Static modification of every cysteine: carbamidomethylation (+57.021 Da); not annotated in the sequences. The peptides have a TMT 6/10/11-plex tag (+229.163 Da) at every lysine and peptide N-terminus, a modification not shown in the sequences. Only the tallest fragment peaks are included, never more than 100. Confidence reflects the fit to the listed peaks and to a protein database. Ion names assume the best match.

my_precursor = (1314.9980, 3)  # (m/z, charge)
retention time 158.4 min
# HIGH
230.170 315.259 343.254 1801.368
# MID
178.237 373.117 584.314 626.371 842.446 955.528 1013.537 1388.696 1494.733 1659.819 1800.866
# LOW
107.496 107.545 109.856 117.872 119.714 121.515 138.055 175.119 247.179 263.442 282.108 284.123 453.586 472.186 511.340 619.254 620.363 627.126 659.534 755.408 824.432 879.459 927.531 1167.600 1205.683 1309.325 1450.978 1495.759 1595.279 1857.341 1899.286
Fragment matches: 175.119 -> y1 +R | 584.314 -> y6 | 620.363 -> y12^2 | 1013.537 -> y19^2 | 343.254 -> b1 +L | 511.340 -> b3 +PA | 626.371 -> b4 +D | 755.408 -> b5 +E | 842.446 -> b6 +S | 955.528 -> b7 +L | 1167.600 -> b9 +PD | 824.432 -> b6-H2O | 315.259 -> a1 | 927.531 -> a7 | 284.123 -> int(PAD) | 373.117 -> int(PDC) | 472.186 -> int(PDCV) | 619.254 -> int(PDCVF) | 230.170 -> whole tag
Proposed peptide: LPADESLPDCVFVEDVAVVCEETALITRPGAPSR as its M+1 isotope, very weak
Precursor neutral mass: 3941.972 Da (M+1 peak)

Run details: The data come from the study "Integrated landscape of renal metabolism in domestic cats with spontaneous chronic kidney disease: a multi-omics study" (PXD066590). Species: Felis catus. Experimental condition: material: kidney cortex. Protease for the digest: trypsin. Instrument: Orbitrap Fusion Lumos.